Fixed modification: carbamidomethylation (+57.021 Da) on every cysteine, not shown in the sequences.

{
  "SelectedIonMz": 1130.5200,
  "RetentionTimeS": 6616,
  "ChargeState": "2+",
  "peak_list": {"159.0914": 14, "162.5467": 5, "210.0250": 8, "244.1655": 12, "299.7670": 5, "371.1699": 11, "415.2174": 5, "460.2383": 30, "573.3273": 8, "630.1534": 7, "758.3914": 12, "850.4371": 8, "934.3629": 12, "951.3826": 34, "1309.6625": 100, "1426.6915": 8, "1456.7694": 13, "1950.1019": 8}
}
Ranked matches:
1. SPWSNTYDPPLEDGQLPSEK	0.90
Modified residues: none
Calculated mass: 2259.0332 Da
Error: -3.4 ppm
Matched intensity: 69%
Measured neutral mass: 2259.025 Da
Residues whose order the peaks leave open: S1-W3, S4-D8, P9-Q15, P17-K20
Explained peaks: 460.24 [y4], 573.33 [y5], 1309.66 [y12], 371.17 [b3], 951.38 [b8], 934.36 [b8-NH3], 159.09 [imm(W)]

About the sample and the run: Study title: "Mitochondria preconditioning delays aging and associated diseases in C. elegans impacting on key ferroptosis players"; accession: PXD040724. Taxon: Caenorhabditis elegans. Sample details: material: whole worms; extract: tryptic digest of worm lysate. Protein cleavage by trypsin. The measurements were made on Q Exactive.